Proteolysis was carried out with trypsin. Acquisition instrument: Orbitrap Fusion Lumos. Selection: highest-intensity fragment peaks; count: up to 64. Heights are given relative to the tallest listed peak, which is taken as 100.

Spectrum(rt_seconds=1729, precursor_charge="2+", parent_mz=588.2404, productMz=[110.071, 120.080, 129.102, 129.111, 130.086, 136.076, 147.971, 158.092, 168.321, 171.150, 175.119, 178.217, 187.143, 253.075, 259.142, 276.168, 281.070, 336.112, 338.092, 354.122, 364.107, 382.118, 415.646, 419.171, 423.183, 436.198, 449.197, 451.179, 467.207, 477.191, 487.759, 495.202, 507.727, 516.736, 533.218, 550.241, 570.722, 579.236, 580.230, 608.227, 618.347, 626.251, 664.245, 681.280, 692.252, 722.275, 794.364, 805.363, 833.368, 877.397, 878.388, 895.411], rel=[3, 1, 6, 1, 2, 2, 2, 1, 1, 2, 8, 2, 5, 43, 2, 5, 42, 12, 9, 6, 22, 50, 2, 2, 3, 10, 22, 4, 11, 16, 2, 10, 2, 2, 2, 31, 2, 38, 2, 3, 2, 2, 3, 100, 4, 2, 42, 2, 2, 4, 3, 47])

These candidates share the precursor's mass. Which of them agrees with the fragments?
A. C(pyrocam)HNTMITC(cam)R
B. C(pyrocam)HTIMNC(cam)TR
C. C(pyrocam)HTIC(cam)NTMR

Answer: B
Totals of matched b and y ions: 5 for A, 11 for B and 8 for C.

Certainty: strong, 90%
Peak annotations: [(110.071, "H immonium"), (158.092, "y1-17"), (175.119, "y1"), (253.075, "a2"), (259.142, "y2-17"), (276.168, "y2"), (281.070, "b2"), (354.122, "a3"), (364.107, "b3-18"), (382.118, "b3"), (419.171, "y3-17"), (436.198, "y3"), (467.207, "a4"), (477.191, "b4-18"), (495.202, "b4"), (516.736, "y8^2"), (533.218, "y4-17"), (550.241, "y4"), (579.236, "precursor-18^2"), (608.227, "b5-18"), (681.280, "y5"), (722.275, "b6-18"), (794.364, "y6"), (877.397, "y7-18"), (878.388, "y7-17"), (895.411, "y7")]